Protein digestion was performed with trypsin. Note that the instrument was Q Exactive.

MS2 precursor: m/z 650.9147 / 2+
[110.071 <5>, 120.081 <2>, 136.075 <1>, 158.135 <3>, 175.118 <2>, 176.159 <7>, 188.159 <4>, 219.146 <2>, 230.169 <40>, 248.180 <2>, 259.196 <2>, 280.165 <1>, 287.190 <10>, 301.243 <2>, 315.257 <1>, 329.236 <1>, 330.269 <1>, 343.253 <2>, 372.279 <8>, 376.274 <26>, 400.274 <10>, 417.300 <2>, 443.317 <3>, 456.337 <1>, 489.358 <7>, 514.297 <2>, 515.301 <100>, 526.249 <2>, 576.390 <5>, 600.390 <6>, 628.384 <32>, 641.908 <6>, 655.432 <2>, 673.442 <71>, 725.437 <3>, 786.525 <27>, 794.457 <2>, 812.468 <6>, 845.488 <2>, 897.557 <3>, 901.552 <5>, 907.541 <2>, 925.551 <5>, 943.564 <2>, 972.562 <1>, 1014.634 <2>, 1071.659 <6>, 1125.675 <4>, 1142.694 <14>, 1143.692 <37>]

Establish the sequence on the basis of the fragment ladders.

The uncharged mass of the precursor at m/z 650.9147 (2+) is 1299.815 Da.

The y-ion series, read from the C-terminus, with a start of 19.018 (water plus a proton):
y1 376.274: +357.256 = K(+229.16)
y2 489.358: +113.084 = L/I
y3 576.390: +87.032 = S
y4 673.442: +97.052 = P
y5 786.525: +113.083 = L/I
y6 901.552: +115.027 = D
y7 1014.634: +113.082 = L/I
The gap from the last y ion to the whole peptide (MH+) is 286.19, which corresponds to G with the terminal +229.16

b ladder as read from the N-terminus, with a proton (1.007) as the base:
b1 287.190: +286.183 = G with the terminal +229.16
b2 400.274: +113.084 = L/I
b3 515.301: +115.027 = D
b4 628.384: +113.083 = L/I
b5 725.437: +97.053 = P
b6 812.468: +87.031 = S
b7 925.551: +113.083 = L/I
The gap from the last b ion to the whole peptide (MH+, less water) is 357.26, which corresponds to K(+229.16)

The spectrum is assigned to [TMT6plex]-GLDIPSIK[TMT6plex], calculated mass 1299.817 Da. Note that the steps do not separate L from I.

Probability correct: 99%
Assignments: 376.27 y1 | 489.36 y2 | 576.39 y3 | 673.44 y4 | 786.53 y5 | 901.55 y6 | 1014.63 y7 | 287.19 b1 | 400.27 b2 | 515.30 b3 | 628.38 b4 | 725.44 b5 | 812.47 b6 | 925.55 b7 | 655.43 y4-H2O | 794.46 b6-H2O | 907.54 b7-H2O | 259.20 a1 | 372.28 a2 | 600.39 a4 | 897.56 a7 | 641.91 precursor-H2O^2+ | 230.17 whole tag